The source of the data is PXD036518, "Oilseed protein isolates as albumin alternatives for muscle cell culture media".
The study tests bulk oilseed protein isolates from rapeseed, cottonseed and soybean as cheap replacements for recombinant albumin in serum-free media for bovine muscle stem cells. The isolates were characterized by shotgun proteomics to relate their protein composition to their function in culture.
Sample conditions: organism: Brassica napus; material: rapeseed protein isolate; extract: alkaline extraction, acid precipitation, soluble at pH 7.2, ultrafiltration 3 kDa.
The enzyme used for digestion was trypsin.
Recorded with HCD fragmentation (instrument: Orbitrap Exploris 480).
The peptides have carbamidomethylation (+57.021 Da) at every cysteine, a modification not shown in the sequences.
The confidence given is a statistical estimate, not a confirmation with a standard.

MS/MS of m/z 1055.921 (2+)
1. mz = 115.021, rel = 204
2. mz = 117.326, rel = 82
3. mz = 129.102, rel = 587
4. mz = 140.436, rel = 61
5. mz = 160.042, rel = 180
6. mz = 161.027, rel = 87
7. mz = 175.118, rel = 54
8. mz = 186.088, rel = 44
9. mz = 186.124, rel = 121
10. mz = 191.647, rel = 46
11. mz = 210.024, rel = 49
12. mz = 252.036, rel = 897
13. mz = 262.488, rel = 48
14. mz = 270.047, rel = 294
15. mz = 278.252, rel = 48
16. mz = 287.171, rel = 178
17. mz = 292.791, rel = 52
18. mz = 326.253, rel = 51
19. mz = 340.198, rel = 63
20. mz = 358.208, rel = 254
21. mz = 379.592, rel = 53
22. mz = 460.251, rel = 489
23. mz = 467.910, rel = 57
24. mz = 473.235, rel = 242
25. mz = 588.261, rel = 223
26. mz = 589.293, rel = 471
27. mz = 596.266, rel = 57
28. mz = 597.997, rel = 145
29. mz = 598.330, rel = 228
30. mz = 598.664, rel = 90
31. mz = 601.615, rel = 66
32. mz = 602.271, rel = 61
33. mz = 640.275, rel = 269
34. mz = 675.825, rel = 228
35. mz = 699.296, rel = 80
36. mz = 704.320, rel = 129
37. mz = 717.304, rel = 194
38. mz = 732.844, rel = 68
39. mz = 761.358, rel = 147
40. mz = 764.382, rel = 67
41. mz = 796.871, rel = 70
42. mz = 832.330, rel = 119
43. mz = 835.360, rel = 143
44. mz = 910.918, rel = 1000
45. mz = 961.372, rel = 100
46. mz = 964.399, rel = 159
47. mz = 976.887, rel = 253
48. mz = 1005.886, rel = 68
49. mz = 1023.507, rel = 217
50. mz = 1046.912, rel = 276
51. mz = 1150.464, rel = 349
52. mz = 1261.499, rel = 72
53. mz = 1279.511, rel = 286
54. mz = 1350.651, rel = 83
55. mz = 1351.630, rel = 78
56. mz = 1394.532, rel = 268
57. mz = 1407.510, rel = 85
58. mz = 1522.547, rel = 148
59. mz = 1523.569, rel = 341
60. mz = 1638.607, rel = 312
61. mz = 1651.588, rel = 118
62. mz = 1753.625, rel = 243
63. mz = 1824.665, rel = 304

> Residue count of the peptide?
19 residues in total.

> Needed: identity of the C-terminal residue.
Arginine [R].

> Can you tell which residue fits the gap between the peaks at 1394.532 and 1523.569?
The spacing of 129.037 matches glutamate (E), whose residue mass is 129.043.

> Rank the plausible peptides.
TGKADDEDEGEEMDEPTSR
Estimated confidence: 99%

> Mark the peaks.
y4 at 460.25, y5 at 589.29, y10 at 1150.46, y13 at 1523.57, y14 at 1638.61, y16 at 1824.67, y11 at 1279.51, precursor-H2O++ at 1046.91, y12 at 1394.53, b4 at 358.21, y17++ at 976.89, y15 at 1753.63, b5 at 473.24, b6 at 588.26, b7 at 717.30, b3 at 287.17, y8 at 964.40, b14 at 1522.55, y7 at 835.36, y6 at 704.32, int(GK) at 186.12, b8 at 832.33, b15 at 1651.59, b9 at 961.37, b13 at 1407.51, b7-H2O at 699.30, y11-H2O at 1261.50, b4-H2O at 340.20, y1 at 175.12